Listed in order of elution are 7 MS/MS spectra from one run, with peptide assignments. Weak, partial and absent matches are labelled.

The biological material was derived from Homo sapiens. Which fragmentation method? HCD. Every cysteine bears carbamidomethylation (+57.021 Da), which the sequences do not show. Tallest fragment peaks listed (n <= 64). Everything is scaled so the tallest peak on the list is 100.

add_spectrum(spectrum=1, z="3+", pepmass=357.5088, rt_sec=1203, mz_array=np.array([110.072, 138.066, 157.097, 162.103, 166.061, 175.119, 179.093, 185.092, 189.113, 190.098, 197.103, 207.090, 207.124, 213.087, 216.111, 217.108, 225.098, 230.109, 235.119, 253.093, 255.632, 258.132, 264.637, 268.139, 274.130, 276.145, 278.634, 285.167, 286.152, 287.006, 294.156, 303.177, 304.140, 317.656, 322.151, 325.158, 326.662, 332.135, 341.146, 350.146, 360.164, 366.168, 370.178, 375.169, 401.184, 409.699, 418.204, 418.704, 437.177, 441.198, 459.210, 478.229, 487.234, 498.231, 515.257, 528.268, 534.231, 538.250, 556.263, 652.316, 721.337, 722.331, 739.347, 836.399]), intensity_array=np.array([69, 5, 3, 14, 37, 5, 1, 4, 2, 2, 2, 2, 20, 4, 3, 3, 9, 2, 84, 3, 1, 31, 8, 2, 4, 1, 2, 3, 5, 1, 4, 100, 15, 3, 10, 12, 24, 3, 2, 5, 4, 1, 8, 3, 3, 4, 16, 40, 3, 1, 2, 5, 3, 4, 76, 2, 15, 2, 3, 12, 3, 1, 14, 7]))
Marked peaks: 110.072 [imm H], 157.097 [int(PS-28)], 175.119 [y1], 185.092 [int(PS)], 197.103 [int(SH-28)], 207.090 [int(SH-18)], 207.124 [a2], 213.087 [int(PD)], 217.108 [b2-18], 225.098 [int(SH)], 235.119 [b2], 258.132 [y4^2], 278.634 [b5^2], 285.167 [y2-18], 286.152 [y2-17], 303.177 [y2], 304.140 [int(HPS-18)], 317.656 [y5-18^2], 322.151 [int(HPS)], 325.158 [y8^3], 326.662 [y5^2], 341.146 [int(PDQ)], 350.146 [int(HPD)], 370.178 [y6^2], 409.699 [y7-18^2], 418.204 [y3], 418.704 [y7^2], 437.177 [int(SHPD)], 459.210 [int(HPSH)], 478.229 [y8-18^2], 487.234 [y8^2], 498.231 [y4-17], 515.257 [y4], 528.268 [a5], 534.231 [int(PSHPD)], 538.250 [b5-18], 556.263 [b5], 652.316 [y5], 721.337 [y6-18], 739.347 [y6], 836.399 [y7]
Top hit: PHPSHPDQR (near certain, 99%)

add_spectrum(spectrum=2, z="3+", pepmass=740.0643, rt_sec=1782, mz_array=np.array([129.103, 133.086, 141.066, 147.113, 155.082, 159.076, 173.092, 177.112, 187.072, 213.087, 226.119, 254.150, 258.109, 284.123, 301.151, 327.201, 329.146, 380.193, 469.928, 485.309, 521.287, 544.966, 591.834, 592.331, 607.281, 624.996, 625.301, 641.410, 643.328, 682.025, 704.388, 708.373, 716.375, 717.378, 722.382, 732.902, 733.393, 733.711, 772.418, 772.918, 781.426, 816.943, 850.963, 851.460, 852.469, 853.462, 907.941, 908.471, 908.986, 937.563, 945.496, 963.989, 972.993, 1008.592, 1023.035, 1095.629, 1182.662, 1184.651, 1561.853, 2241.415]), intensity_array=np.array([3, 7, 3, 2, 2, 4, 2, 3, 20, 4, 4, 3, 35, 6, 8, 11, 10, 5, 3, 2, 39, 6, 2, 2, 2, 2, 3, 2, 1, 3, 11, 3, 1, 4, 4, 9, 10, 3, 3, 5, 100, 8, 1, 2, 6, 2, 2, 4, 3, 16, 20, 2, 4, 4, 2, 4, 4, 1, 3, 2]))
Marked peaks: 129.103 [y1-18], 141.066 [int(SA-18)], 147.113 [y1], 155.082 [int(PG)], 159.076 [int(SA)], 173.092 [a2], 187.072 [int(GE)], 226.119 [int(PQ)], 258.109 [int(GEA)], 329.146 [int(GEAA)], 380.193 [int(PGPQ)], 485.309 [y4], 591.834 [y11^2], 592.331 [y11^2 13C], 641.410 [y5], 704.388 [y13^2], 732.902 [y14^2], 772.418 [y15-18^2], 772.918 [y15-17^2], 781.426 [y15^2], 816.943 [y16^2], 852.469 [y17^2], 908.471 [y18-17^2], 937.563 [y8], 945.496 [y19^2], 1008.592 [y9], 1095.629 [y10], 1182.662 [y11], 1561.853 [y15]
Top hit: [Acetyl]-TGKGEAAPGPQSSAPAQRPQLK (likely, 75%) / TGK[Acetyl]GEAAPGPQSSAPAQRPQLK (long shot, 15%)

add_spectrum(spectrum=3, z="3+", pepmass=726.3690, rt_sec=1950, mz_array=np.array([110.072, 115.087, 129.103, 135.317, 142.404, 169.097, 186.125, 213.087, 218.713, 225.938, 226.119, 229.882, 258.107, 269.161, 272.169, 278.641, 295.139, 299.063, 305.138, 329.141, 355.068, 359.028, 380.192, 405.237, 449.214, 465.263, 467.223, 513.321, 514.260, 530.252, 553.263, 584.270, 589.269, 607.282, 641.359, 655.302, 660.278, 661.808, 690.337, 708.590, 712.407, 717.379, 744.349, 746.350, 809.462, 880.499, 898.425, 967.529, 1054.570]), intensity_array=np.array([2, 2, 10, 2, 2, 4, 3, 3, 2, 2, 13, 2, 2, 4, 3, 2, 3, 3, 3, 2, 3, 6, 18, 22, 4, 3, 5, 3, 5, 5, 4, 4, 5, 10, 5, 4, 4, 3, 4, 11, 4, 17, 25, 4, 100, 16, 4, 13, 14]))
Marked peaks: 169.097 [int(AP)], 186.125 [int(GK)], 213.087 [b2-18], 226.119 [int(PQ)], 258.107 [int(GEA)], 380.192 [int(PGPQ)], 405.237 [y7^2], 467.223 [int(PGPQS)], 513.321 [y4], 553.263 [b12-18^2], 584.270 [b6-18], 655.302 [b7-18], 712.407 [y6], 717.379 [y14^2], 744.349 [b8], 809.462 [y7], 880.499 [y8], 898.425 [b10], 967.529 [y9], 1054.570 [y10]
Top hit: ETGKGEAAPGPQSSAPAQRPQL (very likely, 90%)

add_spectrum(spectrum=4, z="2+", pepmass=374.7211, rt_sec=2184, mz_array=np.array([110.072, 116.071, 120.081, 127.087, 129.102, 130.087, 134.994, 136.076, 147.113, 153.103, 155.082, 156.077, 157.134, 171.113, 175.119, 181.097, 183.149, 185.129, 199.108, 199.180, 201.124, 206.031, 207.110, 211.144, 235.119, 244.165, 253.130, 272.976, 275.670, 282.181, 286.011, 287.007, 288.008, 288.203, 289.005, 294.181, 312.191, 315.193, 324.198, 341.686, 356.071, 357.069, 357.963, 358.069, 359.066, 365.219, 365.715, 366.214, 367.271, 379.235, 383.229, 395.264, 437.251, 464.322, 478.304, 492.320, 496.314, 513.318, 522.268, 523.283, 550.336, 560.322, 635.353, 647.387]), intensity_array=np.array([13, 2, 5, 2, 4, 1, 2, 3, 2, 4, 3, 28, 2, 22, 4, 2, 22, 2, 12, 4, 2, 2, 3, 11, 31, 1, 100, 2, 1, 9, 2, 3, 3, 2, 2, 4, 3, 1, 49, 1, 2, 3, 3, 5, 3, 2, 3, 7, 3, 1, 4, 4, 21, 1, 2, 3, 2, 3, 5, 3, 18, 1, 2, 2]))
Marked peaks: 110.072 [imm H], 156.077 [y1], 157.134 [int(LA-28)], 171.113 [a2], 181.097 [b2-18], 183.149 [int(PL-28)], 185.129 [int(LA)], 199.108 [b2], 211.144 [int(PL)], 235.119 [y2-18], 253.130 [y2], 275.670 [y5^2], 282.181 [int(PLA)], 294.181 [b3-18], 312.191 [b3], 324.198 [y6^2], 365.219 [b4-18], 365.715 [precursor-18^2], 366.214 [y3], 383.229 [b4], 395.264 [int(PLAI)], 437.251 [y4], 478.304 [b5-18], 492.320 [int(PLAIP)], 496.314 [b5], 550.336 [y5], 647.387 [y6]
Top hit: TPLAIPH (near certain, 99%)

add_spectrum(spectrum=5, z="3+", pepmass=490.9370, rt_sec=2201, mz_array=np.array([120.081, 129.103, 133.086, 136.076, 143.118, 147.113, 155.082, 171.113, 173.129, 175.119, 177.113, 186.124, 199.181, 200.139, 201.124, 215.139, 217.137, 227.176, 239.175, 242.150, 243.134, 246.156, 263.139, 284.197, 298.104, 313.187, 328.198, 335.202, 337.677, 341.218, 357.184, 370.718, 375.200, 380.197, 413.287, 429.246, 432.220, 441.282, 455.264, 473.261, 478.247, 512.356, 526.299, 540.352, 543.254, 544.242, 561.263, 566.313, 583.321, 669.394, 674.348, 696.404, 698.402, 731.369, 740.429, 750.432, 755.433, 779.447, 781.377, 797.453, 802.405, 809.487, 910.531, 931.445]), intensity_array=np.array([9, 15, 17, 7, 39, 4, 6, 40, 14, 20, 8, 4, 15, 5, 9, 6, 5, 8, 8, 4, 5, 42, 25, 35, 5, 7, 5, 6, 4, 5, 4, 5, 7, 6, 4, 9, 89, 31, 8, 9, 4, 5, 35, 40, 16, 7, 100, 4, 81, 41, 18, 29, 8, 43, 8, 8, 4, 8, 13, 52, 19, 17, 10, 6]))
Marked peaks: 143.118 [int(GL-28)], 171.113 [int(GL)], 175.119 [y1], 186.124 [b2], 215.139 [int(LE-28)], 242.150 [int(AGL)], 243.134 [int(LE)], 246.156 [y2], 284.197 [int(ALV)], 313.187 [int(GAAL)], 328.198 [b4], 335.202 [b7^2], 337.677 [y6^2], 357.184 [y3-18], 370.718 [b8^2], 375.200 [y3], 413.287 [a5], 432.220 [y4], 441.282 [b5], 512.356 [a6], 540.352 [b6], 543.254 [y5-18], 544.242 [y5-17], 561.263 [y5], 669.394 [b7], 674.348 [y6], 731.369 [y7], 740.429 [b8], 779.447 [b9-18], 797.453 [b9], 802.405 [y8], 910.531 [b10], 931.445 [y9]
Top hit: KGAALVEAGLEGEAR (near certain, 99%)

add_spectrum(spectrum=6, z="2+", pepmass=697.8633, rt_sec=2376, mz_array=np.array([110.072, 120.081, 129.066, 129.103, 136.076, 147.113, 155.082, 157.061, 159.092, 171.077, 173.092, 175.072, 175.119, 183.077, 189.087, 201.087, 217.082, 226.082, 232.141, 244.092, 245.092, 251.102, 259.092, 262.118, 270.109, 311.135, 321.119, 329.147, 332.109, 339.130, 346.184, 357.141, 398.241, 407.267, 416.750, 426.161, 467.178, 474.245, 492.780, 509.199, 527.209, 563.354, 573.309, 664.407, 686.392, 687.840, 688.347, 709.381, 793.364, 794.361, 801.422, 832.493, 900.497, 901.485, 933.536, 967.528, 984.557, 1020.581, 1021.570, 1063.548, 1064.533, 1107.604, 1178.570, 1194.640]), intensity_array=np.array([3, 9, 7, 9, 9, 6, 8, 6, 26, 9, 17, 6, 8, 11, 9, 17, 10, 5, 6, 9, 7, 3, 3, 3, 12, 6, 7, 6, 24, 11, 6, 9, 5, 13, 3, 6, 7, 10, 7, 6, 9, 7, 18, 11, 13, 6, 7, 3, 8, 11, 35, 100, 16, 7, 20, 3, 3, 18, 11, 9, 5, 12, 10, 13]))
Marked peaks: 120.081 [imm F], 129.103 [y1-18], 147.113 [y1], 173.092 [a2], 183.077 [b2-18], 201.087 [b2], 270.109 [b3-18], 357.141 [b4-18], 407.267 [y3], 416.750 [y8^2], 563.354 [y5], 664.407 [y6], 832.493 [y8], 933.536 [y9], 1020.581 [y10], 1107.604 [y11], 1194.640 [y12]
Top hit: EASSSTPATGVFLK (near certain, 99%)

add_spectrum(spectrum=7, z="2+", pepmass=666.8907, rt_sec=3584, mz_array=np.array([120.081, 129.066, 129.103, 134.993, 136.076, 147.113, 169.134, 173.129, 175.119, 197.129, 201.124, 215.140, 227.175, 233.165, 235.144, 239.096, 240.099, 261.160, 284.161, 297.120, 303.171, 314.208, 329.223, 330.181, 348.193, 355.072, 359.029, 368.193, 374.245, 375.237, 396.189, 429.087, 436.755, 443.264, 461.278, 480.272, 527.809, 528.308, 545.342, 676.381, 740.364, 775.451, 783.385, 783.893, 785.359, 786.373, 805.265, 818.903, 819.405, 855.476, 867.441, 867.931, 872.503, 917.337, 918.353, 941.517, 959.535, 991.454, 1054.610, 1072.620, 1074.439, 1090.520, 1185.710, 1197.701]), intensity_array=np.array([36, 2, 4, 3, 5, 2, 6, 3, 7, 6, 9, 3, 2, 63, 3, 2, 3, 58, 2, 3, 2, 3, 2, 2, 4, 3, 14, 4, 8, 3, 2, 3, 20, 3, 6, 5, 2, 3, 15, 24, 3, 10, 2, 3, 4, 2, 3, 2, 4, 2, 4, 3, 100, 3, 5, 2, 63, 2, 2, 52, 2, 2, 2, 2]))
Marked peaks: 120.081 [imm F], 169.134 [int(PV-28)], 173.129 [int(LS-28)], 175.119 [y1], 197.129 [int(PV)], 201.124 [int(LS)], 227.175 [int(LL)], 233.165 [a2], 261.160 [b2], 284.161 [int(SPV)], 314.208 [int(LLS)], 330.181 [y6-17^2], 374.245 [b3], 375.237 [y3], 436.755 [y8^2], 443.264 [b4-18], 461.278 [b4], 480.272 [y9^2], 527.809 [y10-18^2], 528.308 [y10-18^2 13C], 545.342 [y5], 676.381 [y6], 775.451 [y7], 855.476 [y8-17], 872.503 [y8], 941.517 [y9-18], 959.535 [y9], 1054.610 [y10-18], 1072.620 [y10], 1185.710 [y11]
Top hit: FLLSPVMGLLSR (near certain, 99%)